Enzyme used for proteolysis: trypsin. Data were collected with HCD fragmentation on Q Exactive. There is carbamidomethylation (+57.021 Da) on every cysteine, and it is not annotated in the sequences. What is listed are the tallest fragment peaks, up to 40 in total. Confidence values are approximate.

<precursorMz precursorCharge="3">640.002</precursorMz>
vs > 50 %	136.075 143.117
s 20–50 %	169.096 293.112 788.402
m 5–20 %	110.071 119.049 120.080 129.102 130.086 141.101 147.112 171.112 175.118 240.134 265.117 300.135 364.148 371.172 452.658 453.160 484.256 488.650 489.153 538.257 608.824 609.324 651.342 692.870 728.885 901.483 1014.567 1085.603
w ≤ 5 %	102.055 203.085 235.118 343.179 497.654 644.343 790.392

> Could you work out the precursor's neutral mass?
1916.984 Da, i.e. (m/z − 1.00728) × 3.

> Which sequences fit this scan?
1) GIYEAPAMALLHIAYER (99%)

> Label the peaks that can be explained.
102.06 imm E | 110.07 imm H | 136.08 imm Y | 141.10 int. AP-CO | 143.12 a(2) | 169.10 int. AP | 171.11 b(2) | 175.12 y(1) | 203.09 int. AM | 240.13 int. APA | 265.12 int. YE-CO | 293.11 int. YE | 300.14 int. PAM | 364.15 int. YEA | 371.17 int. APAM | 484.26 int. PAMAL | 538.26 y(4) | 608.82 y(10)^2+ | 609.32 y(10)^2+ 13C | 644.34 y(11)^2+ | 651.34 y(5) | 692.87 y(12)^2+ | 788.40 y(6) | 901.48 y(7) | 1014.57 y(8) | 1085.60 y(9)

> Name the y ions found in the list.
y1, y4, y5, y6, y7, y8, y9, y10, y11 and y12.

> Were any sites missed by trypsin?
The peptide contains none.

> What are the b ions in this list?
b2.

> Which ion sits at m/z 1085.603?
For m/z 1085.603, the assignment is y(9): the last 9 residues (ALLHIAYER), charge 1+.